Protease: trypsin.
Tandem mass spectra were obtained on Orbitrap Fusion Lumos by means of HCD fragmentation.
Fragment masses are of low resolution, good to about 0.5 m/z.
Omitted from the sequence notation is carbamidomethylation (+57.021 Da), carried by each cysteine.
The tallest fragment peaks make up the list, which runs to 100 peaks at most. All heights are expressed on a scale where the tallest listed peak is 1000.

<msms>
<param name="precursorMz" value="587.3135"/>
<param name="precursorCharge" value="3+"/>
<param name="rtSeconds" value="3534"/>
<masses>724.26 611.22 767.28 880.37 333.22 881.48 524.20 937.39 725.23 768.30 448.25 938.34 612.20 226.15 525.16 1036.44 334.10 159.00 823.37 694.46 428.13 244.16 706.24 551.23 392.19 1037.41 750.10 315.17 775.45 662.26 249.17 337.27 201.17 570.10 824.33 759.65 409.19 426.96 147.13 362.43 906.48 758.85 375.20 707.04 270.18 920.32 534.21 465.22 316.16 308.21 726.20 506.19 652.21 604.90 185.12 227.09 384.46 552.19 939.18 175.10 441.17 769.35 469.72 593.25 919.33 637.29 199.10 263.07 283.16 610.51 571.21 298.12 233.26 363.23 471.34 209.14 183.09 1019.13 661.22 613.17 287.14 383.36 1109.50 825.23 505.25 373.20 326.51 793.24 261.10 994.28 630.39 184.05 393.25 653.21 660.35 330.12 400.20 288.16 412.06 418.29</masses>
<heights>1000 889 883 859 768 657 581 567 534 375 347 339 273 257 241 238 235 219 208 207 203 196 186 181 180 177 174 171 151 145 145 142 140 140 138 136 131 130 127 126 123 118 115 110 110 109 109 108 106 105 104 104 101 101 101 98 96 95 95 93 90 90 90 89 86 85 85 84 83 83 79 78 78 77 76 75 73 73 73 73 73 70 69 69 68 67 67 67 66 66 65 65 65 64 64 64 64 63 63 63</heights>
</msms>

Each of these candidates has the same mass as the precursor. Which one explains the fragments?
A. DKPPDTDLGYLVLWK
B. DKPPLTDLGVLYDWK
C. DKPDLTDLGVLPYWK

B = DKPPLTDLGVLYDWK. b and y ions matched in the spectrum: 10 for A, 22 for B and 9 for C.

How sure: 0.99
Ions assigned: {"y5+": 724.26, "y4+": 611.22, "b7+": 767.28, "y7+ or b8+": 880.37, "y2+": 333.22, "b9+": 937.39, "y5+ isotope": 725.23, "b7+ isotope": 768.30, "y3+": 448.25, "b9+ isotope": 938.34, "y4+ isotope": 612.20, "b10+": 1036.44, "immonium W": 159.00, "y6+": 823.37, "b2+": 244.16, "y5-H2O+": 706.24, "b5+": 551.23, "b10+ isotope": 1037.41, "y11++": 662.26, "y6+ isotope": 824.33, "y1+": 147.13, "y13++": 758.85, "b7-H2O++": 375.20, "b5-NH3+": 534.21, "b6+": 652.21, "b7++": 384.46, "y7++ or b8++": 441.17, "b6++": 326.51}